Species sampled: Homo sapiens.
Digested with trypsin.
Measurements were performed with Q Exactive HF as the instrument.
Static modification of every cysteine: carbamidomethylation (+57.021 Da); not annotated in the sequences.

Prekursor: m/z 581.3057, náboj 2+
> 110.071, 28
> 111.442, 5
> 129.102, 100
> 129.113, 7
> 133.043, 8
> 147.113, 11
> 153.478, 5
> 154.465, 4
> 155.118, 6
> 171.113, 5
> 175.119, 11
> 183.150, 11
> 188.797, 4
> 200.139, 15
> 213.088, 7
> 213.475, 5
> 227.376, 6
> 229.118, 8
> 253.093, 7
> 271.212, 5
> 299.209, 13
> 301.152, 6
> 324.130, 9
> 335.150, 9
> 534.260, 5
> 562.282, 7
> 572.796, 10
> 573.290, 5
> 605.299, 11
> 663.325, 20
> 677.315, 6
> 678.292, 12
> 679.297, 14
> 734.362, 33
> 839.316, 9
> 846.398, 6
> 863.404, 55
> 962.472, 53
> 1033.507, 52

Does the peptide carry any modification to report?
No, none.

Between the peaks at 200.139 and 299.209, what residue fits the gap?
The peaks are 99.070 apart, matching valine (V) with residue mass 99.068.

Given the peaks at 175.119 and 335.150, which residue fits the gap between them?
The gap amounts to 160.031; the matching residue is cysteine (C) with carbamidomethylation at residue mass 160.031.

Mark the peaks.
mz,ion
175.119,y1 +R
335.150,y2 +C
562.282,y4 +QV
663.325,y5 +T
734.362,y6 +A
863.404,y7 +E
962.472,y8 +V
1033.507,y9 +A
200.139,b2 +KA
299.209,b3 +V
271.212,a3
572.796,p-NH3^2
171.113,internal AV
229.118,internal VE
301.152,internal ATQ
129.113,imm(R)
133.043,imm(C(cam))

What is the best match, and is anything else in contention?
KAVEATQVCR (confident, 99%)

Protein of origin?
Membrane-bound transcription factor site-2 protease (MBTPS2, O43462), residues 363 to 372.

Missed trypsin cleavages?
After K1; 1 in total.